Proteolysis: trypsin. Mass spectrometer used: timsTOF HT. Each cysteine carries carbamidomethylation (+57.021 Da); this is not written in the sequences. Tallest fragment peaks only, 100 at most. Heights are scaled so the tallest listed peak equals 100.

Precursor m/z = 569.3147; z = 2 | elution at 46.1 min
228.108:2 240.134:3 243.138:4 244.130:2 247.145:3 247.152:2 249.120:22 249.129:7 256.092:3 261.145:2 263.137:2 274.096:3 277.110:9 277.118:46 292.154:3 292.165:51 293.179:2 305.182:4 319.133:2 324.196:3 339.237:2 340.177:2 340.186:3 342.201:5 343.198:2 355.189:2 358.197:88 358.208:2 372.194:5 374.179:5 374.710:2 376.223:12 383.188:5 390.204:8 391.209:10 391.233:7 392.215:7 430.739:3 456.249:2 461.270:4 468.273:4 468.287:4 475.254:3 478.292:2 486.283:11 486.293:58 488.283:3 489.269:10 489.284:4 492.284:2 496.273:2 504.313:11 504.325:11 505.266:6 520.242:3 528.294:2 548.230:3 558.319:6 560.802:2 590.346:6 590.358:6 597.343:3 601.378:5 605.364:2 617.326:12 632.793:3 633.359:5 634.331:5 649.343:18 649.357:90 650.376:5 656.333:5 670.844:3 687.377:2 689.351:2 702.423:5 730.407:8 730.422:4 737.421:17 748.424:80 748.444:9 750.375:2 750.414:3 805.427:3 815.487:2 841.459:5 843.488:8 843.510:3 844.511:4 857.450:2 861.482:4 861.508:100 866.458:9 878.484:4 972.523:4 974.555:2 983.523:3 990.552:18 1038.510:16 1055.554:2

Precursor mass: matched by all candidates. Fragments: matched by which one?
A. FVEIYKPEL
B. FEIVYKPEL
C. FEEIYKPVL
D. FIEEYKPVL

B
The number of matched b and y ions is 7 for A, 11 for B, 3 for C and 4 for D.

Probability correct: 99%
Fragment matches: 261.145 y2 +EL, 358.197 y3 +P, 486.293 y4 +K, 649.357 y5 +Y, 748.424 y6 +V, 374.710 y6++, 861.508 y7 +I, 990.552 y8 +E, 277.118 b2 +FE, 390.204 b3 +I, 489.269 b4 +V, 243.138 y2-H2O, 340.186 y3-H2O, 468.287 y4-H2O, 730.407 y6-H2O, 843.488 y7-H2O, 372.194 b3-H2O, 634.331 b5-H2O, 249.120 a2, 560.802 precursor-NH3++, 263.137 int(VY), 292.165 int(YK), 342.201 int(EIV), 376.223 int(IVY), 391.233 int(VYK), 488.283 int(VYKP), 505.266 int(EIVY)